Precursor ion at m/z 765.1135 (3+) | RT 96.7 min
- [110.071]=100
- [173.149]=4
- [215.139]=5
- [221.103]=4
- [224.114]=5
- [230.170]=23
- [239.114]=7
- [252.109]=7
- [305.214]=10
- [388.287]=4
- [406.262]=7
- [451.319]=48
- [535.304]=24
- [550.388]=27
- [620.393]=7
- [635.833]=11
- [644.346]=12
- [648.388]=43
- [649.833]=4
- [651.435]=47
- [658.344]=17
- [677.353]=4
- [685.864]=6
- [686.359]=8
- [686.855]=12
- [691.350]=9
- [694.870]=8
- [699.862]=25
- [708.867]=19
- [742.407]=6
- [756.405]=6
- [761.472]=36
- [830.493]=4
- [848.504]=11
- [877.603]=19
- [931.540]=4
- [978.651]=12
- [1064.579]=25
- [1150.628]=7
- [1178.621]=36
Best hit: [TMTpro]-TEIISTDNHTLLTVK[TMTpro]
Certainty: 0.99
Next best: none in contention
Chemical formula: C89[13C]14H175N21[15N]4O32
Calculated mass: 2292.3186 Da
Matched intensity: 84%
Protein's organism: Homo sapiens
Observed mass: 2292.319 Da
Annotation:
110.071 → Imm-H
215.139 → internal-TL
221.103 → internal-HT-18
224.114 → internal-NH-28
239.114 → internal-HT
252.109 → internal-NH
305.214 → intact tag
406.262 → b1
451.319 → y1
535.304 → b2
550.388 → y2
620.393 → a3
648.388 → b3
649.833 → b9-17^2
651.435 → y3
658.344 → b9^2
699.862 → b10-18^2
708.867 → b10^2
756.405 → b11-18^2
761.472 → b4
830.493 → b5-18
848.504 → b5
877.603 → y5
931.540 → b6-18
978.651 → y6
1064.579 → b7
1150.628 → a8
1178.621 → b8

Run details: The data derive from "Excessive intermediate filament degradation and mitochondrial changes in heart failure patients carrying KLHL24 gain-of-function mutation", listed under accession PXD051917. Sample source (organism): Homo sapiens. Cardiomyocytes were lysed in SDS, reduced, alkylated, digested with trypsin, labelled with TMTpro, pooled and split into 20 high-pH fractions. FFPE heart tissue was digested label-free. Both were run on nanoLC C18 with Orbitrap Exploris 480 DDA. Peptides were produced with trypsin as the protease. Instrument: Orbitrap Exploris 480 (fragmentation by HCD).